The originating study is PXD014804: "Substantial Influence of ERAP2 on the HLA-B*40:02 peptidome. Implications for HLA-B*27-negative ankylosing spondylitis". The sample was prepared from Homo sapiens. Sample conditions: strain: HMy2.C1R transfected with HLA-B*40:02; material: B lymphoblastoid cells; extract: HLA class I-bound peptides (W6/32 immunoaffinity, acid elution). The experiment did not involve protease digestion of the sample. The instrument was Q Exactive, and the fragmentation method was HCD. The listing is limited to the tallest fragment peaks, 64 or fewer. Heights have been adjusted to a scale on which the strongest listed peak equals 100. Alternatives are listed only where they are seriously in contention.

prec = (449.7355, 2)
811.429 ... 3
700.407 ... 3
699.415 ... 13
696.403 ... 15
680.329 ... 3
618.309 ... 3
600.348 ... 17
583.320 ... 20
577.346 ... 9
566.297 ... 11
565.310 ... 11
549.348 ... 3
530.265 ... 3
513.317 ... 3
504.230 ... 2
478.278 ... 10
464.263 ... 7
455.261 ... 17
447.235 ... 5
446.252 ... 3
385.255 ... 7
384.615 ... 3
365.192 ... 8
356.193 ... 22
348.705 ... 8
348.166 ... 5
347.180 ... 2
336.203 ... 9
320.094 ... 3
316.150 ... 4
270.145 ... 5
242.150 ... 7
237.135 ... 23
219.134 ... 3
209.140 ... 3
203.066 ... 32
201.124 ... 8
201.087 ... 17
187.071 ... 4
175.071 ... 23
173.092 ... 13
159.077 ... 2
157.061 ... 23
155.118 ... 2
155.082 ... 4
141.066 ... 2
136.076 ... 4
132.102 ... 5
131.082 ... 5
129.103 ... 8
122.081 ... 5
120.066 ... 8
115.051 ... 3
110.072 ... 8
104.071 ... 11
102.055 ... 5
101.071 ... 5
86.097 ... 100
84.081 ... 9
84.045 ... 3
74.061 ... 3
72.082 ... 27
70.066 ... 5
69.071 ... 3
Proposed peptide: SDIQVHVT
Est. probability: 99%
Elemental formula: C38H63N11O14
Calculated monoisotopic mass: 897.4556 Da
Mass error: +0.9 ppm
Bond coverage: 7 of 7
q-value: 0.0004
Neutral mass: 897.456 Da
Order taken from the database: none
Marked peaks:
m/z 120.066: y(1)
m/z 219.134: y(2)
m/z 356.193: y(3)
m/z 455.261: y(4)
m/z 583.320: y(5)
m/z 696.403: y(6)
m/z 348.705: y(6)²⁺
m/z 811.429: y(7)
m/z 203.066: b(2)
m/z 316.150: b(3)
m/z 680.329: b(6)
m/z 102.055: y(1)-H2O
m/z 201.124: y(2)-H2O
m/z 565.310: y(5)-H2O
m/z 566.297: y(5)-NH3
m/z 175.071: a(2)
m/z 209.140: int VH-CO
m/z 237.135: int VH
m/z 242.150: int IQ
m/z 336.203: int VHV
m/z 365.192: int QVH
m/z 464.263: int QVHV
m/z 478.278: int IQVH
m/z 72.082: immonium V
m/z 74.061: immonium T
m/z 84.045: immonium Q-NH3
m/z 86.097: immonium L/I
m/z 101.071: immonium Q
m/z 110.072: immonium H
Another precursor seems to contribute: AEVSQPRL (2+, m/z 450.25): y(1) 132.102, b(2) 201.087, y(3) 385.255, y(4) 513.317, y(5) 600.348, y(6) 699.415